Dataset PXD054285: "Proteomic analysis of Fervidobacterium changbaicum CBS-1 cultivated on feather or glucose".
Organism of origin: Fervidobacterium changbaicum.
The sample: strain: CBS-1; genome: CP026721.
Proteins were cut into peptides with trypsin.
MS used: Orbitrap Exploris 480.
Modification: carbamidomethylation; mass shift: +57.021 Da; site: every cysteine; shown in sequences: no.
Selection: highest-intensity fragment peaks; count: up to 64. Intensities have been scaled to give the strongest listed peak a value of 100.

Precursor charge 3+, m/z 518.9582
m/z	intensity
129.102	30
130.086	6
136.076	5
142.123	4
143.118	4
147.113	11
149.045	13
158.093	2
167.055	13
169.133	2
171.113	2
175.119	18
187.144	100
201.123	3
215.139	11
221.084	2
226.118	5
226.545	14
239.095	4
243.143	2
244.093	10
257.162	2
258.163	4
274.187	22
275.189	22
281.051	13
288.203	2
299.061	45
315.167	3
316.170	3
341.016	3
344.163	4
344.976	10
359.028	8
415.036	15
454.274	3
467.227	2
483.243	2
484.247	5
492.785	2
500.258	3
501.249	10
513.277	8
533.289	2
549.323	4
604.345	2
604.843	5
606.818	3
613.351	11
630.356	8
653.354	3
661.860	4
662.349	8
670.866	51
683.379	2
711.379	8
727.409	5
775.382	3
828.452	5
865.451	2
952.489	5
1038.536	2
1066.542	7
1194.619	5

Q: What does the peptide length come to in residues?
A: Number of residues: 14.

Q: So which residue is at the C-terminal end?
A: K, that is, lysine.

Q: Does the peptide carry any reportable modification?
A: No modifications to list.

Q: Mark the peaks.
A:
y1 147.113
y6 630.356
y8 828.452
y9++ 492.785
y10++ 549.323
y11++ 613.351
y12++ 670.866
b2 215.139
b6 727.409
y1-H2O 129.102
y1-NH3 130.086
y11-H2O++ 604.345
y11-NH3++ 604.843
y12-H2O++ 661.860
y12-NH3++ 662.349
a2 187.144
precursor-NH3+++ 513.277
int(NK) 243.143
int(DQ) 244.093
int(PGSNK) 484.247

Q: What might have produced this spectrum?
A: {"TIDQLRPTPGSNKK": "99%"}

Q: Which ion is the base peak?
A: The signal at m/z 187.144 is annotated a2: the first 2 residues (TI), charge 1+, minus CO.

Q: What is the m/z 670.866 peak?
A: m/z 670.866 is identified as y12++, representing the last 12 residues (DQLRPTPGSNKK), charge 2+.

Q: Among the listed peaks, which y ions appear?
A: y1, y6, y8, y9, y10, y11 and y12.